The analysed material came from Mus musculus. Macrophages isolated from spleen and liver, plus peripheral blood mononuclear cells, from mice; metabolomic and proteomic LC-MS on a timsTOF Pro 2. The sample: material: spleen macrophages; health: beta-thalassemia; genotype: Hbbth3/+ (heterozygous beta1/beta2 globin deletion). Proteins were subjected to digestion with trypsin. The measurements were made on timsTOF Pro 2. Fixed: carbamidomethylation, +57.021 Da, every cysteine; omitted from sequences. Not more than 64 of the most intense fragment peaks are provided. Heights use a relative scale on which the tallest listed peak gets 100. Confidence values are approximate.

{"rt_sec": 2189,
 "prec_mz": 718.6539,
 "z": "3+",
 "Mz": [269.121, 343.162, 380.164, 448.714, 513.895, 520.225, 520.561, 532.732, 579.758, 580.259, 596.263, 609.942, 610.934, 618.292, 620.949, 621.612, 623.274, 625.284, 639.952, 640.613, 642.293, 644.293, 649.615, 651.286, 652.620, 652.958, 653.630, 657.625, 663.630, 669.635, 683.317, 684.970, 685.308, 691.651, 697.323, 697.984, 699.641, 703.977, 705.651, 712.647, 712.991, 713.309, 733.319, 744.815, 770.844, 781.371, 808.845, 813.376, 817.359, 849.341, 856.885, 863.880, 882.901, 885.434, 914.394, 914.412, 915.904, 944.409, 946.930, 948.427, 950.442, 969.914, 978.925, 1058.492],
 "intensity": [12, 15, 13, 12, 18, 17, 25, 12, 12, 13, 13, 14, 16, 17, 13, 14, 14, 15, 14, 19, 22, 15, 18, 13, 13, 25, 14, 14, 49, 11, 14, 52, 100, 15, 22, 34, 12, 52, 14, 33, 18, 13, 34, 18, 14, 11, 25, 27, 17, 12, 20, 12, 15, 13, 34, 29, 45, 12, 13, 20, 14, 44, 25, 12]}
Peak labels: -
Possible peptides: no confident match